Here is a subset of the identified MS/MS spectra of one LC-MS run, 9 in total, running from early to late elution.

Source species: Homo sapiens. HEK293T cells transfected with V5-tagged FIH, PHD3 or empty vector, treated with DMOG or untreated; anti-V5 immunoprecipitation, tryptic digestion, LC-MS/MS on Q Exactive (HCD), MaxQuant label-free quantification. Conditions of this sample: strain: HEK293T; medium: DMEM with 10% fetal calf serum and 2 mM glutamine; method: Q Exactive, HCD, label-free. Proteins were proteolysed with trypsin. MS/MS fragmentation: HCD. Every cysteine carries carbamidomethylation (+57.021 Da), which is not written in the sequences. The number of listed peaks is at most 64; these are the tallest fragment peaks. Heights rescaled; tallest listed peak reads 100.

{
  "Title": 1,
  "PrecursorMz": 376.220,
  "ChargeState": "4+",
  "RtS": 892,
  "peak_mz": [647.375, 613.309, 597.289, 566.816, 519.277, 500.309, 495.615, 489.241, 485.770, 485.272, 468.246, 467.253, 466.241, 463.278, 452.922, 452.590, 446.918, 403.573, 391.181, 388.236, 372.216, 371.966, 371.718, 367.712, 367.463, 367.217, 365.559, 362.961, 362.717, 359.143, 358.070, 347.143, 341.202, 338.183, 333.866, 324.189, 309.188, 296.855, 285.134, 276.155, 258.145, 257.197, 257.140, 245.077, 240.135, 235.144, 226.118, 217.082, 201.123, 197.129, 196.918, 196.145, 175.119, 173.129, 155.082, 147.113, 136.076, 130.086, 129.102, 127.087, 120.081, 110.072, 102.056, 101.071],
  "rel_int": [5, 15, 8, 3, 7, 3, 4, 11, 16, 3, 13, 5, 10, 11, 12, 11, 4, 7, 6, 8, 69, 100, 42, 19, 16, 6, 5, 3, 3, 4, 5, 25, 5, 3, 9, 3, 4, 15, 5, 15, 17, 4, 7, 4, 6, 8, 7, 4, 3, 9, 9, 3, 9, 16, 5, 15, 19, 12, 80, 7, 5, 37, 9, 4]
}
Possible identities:
1. QLKDEIKKKDEK, very high, 99%
Modifications: none
Elemental formula: C65H116N18O22
Species: Homo sapiens
Peak assignments:
- 101.071: a1
- 102.056: E immonium
- 129.102: y1-H2O
- 130.086: y1-NH3
- 147.113: y1
- 258.145: y2-H2O
- 276.155: y2
- 296.855: y7³⁺
- 324.189: y5²⁺
- 371.718: parent-H2O⁴⁺
- 371.966: parent-NH3⁴⁺
- 372.216: parent-NH3⁴⁺ iso1
- 388.236: y6²⁺
- 391.181: y3
- 452.590: b11³⁺
- 452.922: b11³⁺ iso1
- 467.253: b4-H2O
- 468.246: b4-NH3
- 485.272: b4
- 519.277: y4
- 566.816: y9²⁺
- 597.289: b5-NH3
- 647.375: y5

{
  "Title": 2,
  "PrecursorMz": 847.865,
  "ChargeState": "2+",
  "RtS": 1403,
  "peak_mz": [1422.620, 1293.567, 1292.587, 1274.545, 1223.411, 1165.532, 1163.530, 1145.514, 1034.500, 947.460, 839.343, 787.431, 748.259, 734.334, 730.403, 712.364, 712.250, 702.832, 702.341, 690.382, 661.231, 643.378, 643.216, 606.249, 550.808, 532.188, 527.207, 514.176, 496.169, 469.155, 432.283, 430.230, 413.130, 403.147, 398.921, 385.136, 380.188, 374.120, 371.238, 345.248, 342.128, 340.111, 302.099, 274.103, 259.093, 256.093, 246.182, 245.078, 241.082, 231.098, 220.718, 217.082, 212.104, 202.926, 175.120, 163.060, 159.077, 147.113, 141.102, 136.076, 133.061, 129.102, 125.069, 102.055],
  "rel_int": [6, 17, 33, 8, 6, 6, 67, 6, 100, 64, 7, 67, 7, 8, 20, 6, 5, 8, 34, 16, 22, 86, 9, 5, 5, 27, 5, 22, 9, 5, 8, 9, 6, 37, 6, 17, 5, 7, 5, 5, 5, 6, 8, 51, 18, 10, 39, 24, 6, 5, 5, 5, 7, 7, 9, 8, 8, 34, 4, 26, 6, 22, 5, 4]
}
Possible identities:
1. TGDEEESCGSPNSVVK, very high, 99%
Modifications: only the fixed ones
Elemental formula: C66H107N19O31S
Species: Homo sapiens
Peak assignments:
- 102.055: E immonium
- 129.102: y1-H2O
- 147.113: y1
- 159.077: b2
- 212.104: PN internal
- 217.082: ES internal
- 231.098: EE-CO internal
- 241.082: EE-H2O internal
- 245.078: DE internal
- 246.182: y2
- 256.093: b3-H2O
- 259.093: EE internal
- 274.103: b3
- 302.099: GDE internal
- 345.248: y3
- 374.120: DEE internal
- 385.136: b4-H2O
- 403.147: b4
- 432.283: y4
- 514.176: b5-H2O
- 532.188: b5
- 643.216: b6-H2O
- 643.378: y6
- 661.231: b6
- 730.403: y7
- 748.259: b7
- 787.431: y8
- 839.343: parent-NH3²⁺
- 947.460: y9
- 1034.500: y10
- 1145.514: y11-H2O
- 1163.530: y11
- 1292.587: y12

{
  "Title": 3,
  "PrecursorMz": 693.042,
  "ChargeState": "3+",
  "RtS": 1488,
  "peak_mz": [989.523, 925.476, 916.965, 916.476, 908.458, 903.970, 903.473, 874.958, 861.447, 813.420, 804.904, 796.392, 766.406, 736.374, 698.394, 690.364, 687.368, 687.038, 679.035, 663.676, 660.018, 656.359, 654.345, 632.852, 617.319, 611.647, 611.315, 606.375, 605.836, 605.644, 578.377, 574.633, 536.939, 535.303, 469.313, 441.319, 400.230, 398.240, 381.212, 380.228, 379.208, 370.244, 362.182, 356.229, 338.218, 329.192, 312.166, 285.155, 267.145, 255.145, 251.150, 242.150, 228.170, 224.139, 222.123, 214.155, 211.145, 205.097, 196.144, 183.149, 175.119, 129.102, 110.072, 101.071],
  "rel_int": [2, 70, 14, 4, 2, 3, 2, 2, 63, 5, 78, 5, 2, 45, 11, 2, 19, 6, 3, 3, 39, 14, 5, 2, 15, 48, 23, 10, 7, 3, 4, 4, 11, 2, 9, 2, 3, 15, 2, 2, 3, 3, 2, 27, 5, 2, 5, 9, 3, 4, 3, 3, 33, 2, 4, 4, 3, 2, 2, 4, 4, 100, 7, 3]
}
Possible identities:
1. VKQLHCTGALRDGQLAGPR, very high, 99%
Modifications: only the fixed ones
Elemental formula: C87H149N31O26S
Species: Homo sapiens
Peak assignments:
- 101.071: Q immonium
- 110.072: H immonium
- 175.119: y1
- 211.145: b2-NH3
- 214.155: QL-CO internal
- 228.170: b2
- 242.150: QL internal
- 251.150: LH internal
- 255.145: y2-NH3
- 312.166: y3-NH3
- 329.192: y3
- 338.218: b3-H2O
- 356.229: b3
- 370.244: KQL internal
- 379.208: QLH internal
- 400.230: y4
- 441.319: a4
- 469.313: b4
- 574.633: y16³⁺
- 578.377: a5
- 605.836: y12²⁺
- 606.375: b5
- 617.319: y17³⁺
- 632.852: b11²⁺
- 656.359: y13²⁺
- 660.018: y18³⁺
- 687.038: parent-H2O³⁺
- 687.368: parent-NH3³⁺
- 690.364: b12²⁺
- 698.394: y7
- 736.374: y14²⁺
- 766.406: b6
- 796.392: y8-NH3
- 804.904: y15²⁺
- 813.420: y8
- 861.447: y16²⁺
- 874.958: b16²⁺
- 903.473: b17²⁺
- 903.970: b17²⁺ iso1
- 916.476: y17-H2O²⁺
- 916.965: y17-NH3²⁺
- 925.476: y17²⁺
- 989.523: y18²⁺

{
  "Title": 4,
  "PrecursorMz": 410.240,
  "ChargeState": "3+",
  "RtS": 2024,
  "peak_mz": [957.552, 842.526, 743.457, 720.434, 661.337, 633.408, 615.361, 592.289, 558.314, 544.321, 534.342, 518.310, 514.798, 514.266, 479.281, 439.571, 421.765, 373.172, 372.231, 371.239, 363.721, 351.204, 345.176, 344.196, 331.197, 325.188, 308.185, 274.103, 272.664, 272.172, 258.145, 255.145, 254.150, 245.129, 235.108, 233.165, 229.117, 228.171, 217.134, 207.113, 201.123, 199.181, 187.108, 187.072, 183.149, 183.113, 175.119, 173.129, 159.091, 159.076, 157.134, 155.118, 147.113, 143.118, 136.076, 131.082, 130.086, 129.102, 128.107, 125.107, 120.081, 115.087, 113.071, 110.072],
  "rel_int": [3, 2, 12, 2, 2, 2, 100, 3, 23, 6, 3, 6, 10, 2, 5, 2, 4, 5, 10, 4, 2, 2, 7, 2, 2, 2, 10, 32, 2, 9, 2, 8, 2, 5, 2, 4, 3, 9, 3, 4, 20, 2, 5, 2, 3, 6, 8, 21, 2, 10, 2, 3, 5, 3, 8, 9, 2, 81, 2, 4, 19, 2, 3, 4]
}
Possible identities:
1. LSADVKPFVPR, very high, 99%
Modifications: none
Elemental formula: C57H93N15O15
Species: Homo sapiens
Peak assignments:
- 120.081: F immonium
- 131.082: SA-CO internal
- 159.076: SA internal
- 173.129: a2
- 175.119: y1
- 183.113: b2-H2O
- 187.072: AD internal
- 201.123: b2
- 217.134: PF-CO internal
- 228.171: VK internal
- 245.129: PF internal
- 254.150: b3-H2O
- 255.145: y2-NH3
- 272.172: y2
- 274.103: SAD internal
- 308.185: y5²⁺
- 344.196: PFV internal
- 363.721: y6-NH3²⁺
- 371.239: y3
- 372.231: y6²⁺
- 373.172: SADV internal
- 421.765: y7²⁺
- 514.798: y9²⁺
- 518.310: y4
- 558.314: y10²⁺
- 615.361: y5
- 743.457: y6
- 842.526: y7

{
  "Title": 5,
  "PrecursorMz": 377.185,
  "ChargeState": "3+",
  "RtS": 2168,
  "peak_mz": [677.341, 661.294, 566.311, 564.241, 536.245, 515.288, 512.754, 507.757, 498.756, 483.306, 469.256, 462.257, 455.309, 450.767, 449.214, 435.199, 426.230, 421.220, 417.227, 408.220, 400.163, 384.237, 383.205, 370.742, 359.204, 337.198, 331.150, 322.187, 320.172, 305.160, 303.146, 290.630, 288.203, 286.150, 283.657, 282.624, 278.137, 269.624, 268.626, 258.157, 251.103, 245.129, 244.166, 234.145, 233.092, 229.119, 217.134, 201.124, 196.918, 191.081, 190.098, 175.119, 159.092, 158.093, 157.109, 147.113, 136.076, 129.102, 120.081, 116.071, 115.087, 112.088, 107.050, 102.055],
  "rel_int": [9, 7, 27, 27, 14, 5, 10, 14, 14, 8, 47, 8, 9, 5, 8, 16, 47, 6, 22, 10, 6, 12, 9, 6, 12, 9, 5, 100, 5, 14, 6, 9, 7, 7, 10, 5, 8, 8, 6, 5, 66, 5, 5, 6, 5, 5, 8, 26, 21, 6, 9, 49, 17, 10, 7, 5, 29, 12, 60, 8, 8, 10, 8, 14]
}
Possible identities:
1. DYREPFFR, very high, 99%
Modifications: none
Elemental formula: C53H72N14O14
Species: Homo sapiens
Peak assignments:
- 102.055: E immonium
- 112.088: R-NH3 immonium
- 120.081: F immonium
- 136.076: Y immonium
- 157.109: y1-H2O
- 158.093: y1-NH3
- 175.119: y1
- 217.134: PF-CO internal
- 245.129: PF internal
- 251.103: a2
- 258.157: RE-CO internal
- 282.624: b4²⁺
- 283.657: y4²⁺
- 286.150: RE internal
- 305.160: y2-NH3
- 320.172: YR internal
- 322.187: y2
- 331.150: b5²⁺
- 383.205: REP internal
- 417.227: y6-H2O²⁺
- 426.230: y6²⁺
- 435.199: b3
- 449.214: YRE internal
- 469.256: y3
- 498.756: y7-H2O²⁺
- 507.757: y7²⁺
- 536.245: a4
- 564.241: b4
- 566.311: y4
- 661.294: b5
- 677.341: y5-H2O

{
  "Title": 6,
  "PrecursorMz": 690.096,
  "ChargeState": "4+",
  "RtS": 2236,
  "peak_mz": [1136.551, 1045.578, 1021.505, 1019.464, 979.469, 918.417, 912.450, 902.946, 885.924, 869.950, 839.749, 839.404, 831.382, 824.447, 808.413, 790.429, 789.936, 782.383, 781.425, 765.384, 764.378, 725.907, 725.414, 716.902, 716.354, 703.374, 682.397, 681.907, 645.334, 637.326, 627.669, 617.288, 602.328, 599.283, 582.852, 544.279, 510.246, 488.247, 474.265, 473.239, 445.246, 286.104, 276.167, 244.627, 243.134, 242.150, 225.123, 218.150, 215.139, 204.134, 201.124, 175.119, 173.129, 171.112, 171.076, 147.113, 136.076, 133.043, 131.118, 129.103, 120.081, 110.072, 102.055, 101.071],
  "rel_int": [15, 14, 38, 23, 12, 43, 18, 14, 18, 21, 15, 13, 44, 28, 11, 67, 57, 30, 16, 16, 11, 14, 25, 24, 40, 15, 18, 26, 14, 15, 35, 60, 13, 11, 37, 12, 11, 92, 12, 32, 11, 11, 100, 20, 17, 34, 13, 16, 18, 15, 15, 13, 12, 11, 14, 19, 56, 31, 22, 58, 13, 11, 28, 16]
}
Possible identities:
1. KLGPGRPLPTFPTSECTSDVEPDTR, very high, 99%
Modifications: only the fixed ones
Elemental formula: C118H189N33O41S
Species: Homo sapiens
Peak assignments:
- 102.055: E immonium
- 120.081: F immonium
- 133.043: C(cam) immonium
- 171.112: LG internal
- 175.119: y1
- 244.627: y4²⁺
- 276.167: y2
- 488.247: y4
- 544.279: PTFPT internal
- 582.852: b11²⁺
- 599.283: y5-H2O
- 617.288: y5
- 716.354: y6
- 716.902: b14-NH3²⁺
- 725.414: b14²⁺
- 781.425: b15-NH3²⁺
- 789.936: b15²⁺
- 831.382: y7
- 839.404: y23³⁺
- 869.950: b16²⁺
- 918.417: y8
- 1019.464: y9
- 1021.505: b19²⁺

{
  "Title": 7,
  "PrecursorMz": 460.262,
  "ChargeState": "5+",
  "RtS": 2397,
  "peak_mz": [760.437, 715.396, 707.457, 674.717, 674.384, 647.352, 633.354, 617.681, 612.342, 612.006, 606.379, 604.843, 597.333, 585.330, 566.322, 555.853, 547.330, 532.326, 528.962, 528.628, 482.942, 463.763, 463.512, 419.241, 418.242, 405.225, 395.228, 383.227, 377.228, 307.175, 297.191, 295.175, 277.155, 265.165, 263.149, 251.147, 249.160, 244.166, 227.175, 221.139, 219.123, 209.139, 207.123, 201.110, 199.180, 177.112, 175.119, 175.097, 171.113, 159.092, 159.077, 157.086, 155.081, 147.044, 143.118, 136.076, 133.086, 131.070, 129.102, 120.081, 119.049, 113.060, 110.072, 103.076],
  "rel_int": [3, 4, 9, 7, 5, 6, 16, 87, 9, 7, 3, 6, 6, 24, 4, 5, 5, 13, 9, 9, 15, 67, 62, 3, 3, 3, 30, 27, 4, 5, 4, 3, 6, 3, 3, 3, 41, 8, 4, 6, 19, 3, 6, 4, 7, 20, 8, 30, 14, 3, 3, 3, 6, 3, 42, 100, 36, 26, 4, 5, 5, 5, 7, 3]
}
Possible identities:
1. YLGLPGLHPRPPPAAMALNRR, high, 90%
Modifications: none
Elemental formula: C104H169N33O24S
Species: Homo sapiens
Peak assignments:
- 110.072: H immonium
- 136.076: Y immonium
- 175.119: y1
- 249.160: a2
- 277.155: b2
- 405.225: PGLH internal
- 482.942: y13³⁺
- 528.628: y14³⁺
- 528.962: y14³⁺ iso1
- 566.322: y15³⁺
- 585.330: y16³⁺
- 597.333: y11²⁺
- 617.681: y17³⁺
- 674.384: y19³⁺
- 674.717: y19³⁺ iso1
- 715.396: y13-NH3²⁺

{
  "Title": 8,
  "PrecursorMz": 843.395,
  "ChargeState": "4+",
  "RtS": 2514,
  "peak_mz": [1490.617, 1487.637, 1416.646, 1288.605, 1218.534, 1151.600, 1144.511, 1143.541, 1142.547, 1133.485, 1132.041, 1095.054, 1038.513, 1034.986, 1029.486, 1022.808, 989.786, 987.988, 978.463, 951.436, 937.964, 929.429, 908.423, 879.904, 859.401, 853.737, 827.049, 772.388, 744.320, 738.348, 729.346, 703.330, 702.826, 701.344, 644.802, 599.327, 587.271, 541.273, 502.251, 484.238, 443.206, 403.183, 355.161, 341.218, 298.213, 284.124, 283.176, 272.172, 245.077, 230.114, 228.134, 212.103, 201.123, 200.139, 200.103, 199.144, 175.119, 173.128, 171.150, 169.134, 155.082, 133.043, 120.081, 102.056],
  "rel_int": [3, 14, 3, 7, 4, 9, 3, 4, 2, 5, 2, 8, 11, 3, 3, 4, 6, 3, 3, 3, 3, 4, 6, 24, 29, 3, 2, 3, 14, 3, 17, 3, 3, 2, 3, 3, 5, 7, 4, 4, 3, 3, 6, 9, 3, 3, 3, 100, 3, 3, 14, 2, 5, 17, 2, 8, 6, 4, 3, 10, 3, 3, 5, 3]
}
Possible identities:
1. SLSDVAQAQELCGGPVPGEAPNGQGCLHPGDPR, very high, 99%
Modifications: only the fixed ones
Elemental formula: C139H220N44O50S2
Species: Homo sapiens
Peak assignments:
- 102.056: E immonium
- 133.043: C(cam) immonium
- 155.082: GP internal
- 173.128: a2
- 175.119: y1
- 200.103: AQ internal
- 201.123: b2
- 212.103: PN internal
- 272.172: y2
- 284.124: PGE internal
- 355.161: PGEA internal
- 403.183: b4
- 484.238: b5-H2O
- 502.251: b5
- 541.273: y5
- 701.344: b7
- 702.826: y13²⁺
- 703.330: y13²⁺ iso1
- 729.346: y14-H2O²⁺
- 738.348: y14²⁺
- 772.388: b8
- 879.904: y17²⁺
- 929.429: y18²⁺
- 1029.486: b10
- 1034.986: y21²⁺
- 1416.646: b14

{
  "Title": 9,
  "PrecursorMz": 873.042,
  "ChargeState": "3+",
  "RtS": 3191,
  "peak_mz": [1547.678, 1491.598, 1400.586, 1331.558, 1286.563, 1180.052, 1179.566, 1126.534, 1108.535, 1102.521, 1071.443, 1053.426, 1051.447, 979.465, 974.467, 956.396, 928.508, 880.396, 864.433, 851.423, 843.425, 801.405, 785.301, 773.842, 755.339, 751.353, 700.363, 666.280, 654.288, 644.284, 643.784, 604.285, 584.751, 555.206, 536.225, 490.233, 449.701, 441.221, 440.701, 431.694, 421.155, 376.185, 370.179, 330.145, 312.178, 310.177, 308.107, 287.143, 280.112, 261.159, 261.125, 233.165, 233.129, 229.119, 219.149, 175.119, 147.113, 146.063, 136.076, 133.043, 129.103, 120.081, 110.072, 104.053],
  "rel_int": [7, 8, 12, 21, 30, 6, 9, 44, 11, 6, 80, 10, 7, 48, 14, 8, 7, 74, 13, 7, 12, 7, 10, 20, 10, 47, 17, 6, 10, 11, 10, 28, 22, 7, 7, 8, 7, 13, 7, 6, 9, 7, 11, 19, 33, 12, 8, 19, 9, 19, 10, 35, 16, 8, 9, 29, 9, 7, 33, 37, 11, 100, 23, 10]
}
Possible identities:
1. [Acetyl]-MITEHTSNDPYCFVEFYEHR, very high, 99%
Modifications: acetylation on the N-terminus
Elemental formula: C116H161N29O37S2
Species: Homo sapiens
Peak assignments:
- 104.053: M immonium
- 110.072: H immonium
- 120.081: F immonium
- 133.043: C(cam) immonium
- 136.076: Y immonium
- 146.063: a1
- 175.119: y1
- 229.119: VE internal
- 233.129: PY-CO internal
- 261.125: PY internal
- 280.112: CF-CO internal
- 287.143: b2
- 308.107: CF internal
- 312.178: y2
- 370.179: b3-H2O
- 376.185: y5²⁺
- 421.155: PYC internal
- 431.694: y6-H2O²⁺
- 440.701: y6²⁺
- 441.221: y3
- 490.233: y7²⁺
- 536.225: b9²⁺
- 584.751: b10²⁺
- 604.285: y4
- 643.784: y9²⁺
- 644.284: y9²⁺ iso1
- 654.288: b5
- 666.280: b11²⁺
- 751.353: y5
- 755.339: b6
- 773.842: y11²⁺
- 880.396: y6
- 979.465: y7
- 1053.426: b9-H2O
- 1071.443: b9
- 1126.534: y8
- 1286.563: y9
- 1331.558: b11
- 1491.598: b12